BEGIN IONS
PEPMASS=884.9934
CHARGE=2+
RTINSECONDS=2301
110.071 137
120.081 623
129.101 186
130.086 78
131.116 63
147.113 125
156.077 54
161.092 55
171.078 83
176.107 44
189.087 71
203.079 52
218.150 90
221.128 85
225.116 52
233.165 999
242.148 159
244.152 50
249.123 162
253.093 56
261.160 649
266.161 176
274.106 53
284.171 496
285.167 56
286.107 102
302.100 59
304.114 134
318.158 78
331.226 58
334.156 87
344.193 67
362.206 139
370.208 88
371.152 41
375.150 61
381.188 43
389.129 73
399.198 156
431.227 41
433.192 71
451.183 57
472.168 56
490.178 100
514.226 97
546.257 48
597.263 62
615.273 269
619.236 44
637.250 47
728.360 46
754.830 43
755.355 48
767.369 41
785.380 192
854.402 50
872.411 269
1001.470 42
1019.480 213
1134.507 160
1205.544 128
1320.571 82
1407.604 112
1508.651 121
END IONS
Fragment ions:
m/z 129.101: y1-H2O
m/z 130.086: y1-NH3
m/z 147.113: y1
m/z 218.150: y2
m/z 242.148: b2
m/z 370.208: b3
Match: LQQLEDKLNNELLAK
Est. probability: 90%
PTMs: none; Precursor mass error: -0.5 ppm; Share of listed intensity explained: 9%; Bonds covered: 4 of 14; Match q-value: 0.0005; Protein: Alpha-1-antiproteinase (SERPINA1, P34955); Protein's organism: Bos taurus; Order not shown by the fragments: L1-Q2, L4-L13
Likely also present: IFTSDADFSGITDDHK/2 at m/z 884.91, with b2 261.160, y2 284.171, b3 362.206, y3 399.198, y4 514.226, y5 615.273, y6 728.360, y7 785.380, y8 872.411, y9 1019.480, y10 1134.507, y11 1205.544, y12 1320.571, y13 1407.604, y14 1508.651

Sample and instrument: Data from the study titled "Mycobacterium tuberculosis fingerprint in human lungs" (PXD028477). Species listed for the study: Homo sapiens and Mycobacterium tuberculosis H37Rv. Proof-of-concept study testing whether pulmonary tuberculosis can be diagnosed from exhaled breath condensate (EBC) by detecting Mycobacterium tuberculosis lipids, lipoarabinomannan and proteins. Label-free proteomics compared individual EBCs from smear-positive adult TB patients and culture- or smear-positive children with healthy adults, healthy children and adults with bacterial pneumonia, and followed some children during anti-TB treatment. Recorded for this sample: material: exhaled breath condensate; extract: total protein, trypsin digest. Peptides were produced with trypsin as the protease. MS instrument: Q Exactive HF-X.